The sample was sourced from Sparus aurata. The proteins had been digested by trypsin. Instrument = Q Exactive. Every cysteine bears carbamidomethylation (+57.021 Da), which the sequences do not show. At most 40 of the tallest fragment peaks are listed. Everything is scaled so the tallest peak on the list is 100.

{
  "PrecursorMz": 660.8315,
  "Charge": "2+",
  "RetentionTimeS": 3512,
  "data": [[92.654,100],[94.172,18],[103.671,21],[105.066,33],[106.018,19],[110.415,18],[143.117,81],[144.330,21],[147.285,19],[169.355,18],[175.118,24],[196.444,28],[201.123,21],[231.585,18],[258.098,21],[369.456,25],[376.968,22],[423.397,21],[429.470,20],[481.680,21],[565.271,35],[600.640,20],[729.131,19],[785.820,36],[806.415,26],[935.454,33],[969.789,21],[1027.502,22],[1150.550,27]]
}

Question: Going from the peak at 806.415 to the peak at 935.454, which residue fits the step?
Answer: Delta = 129.039; match: glutamate (E) (residue mass 129.043).

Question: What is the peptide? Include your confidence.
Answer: GISQEQLNEFR
How sure: firm
Runners-up: nothing close

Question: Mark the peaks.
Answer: 143.12 -> a2, 175.12 -> y1, 565.27 -> y4, 806.42 -> y6, 935.45 -> y7, 1150.55 -> y9

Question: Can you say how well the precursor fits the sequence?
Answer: The error is +1.1 ppm, given a calculated m/z of 660.8308.

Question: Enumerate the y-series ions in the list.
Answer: y1, y4, y6, y7 and y9.

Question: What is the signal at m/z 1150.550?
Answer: Ion y9 is the peak at m/z 1150.550: the last 9 residues (SQEQLNEFR), charge 1+.

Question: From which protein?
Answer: Actinin alpha 3b (actn3b, A0A671VHH8), residues 779 to 789; number of other genes with the same peptide: 1.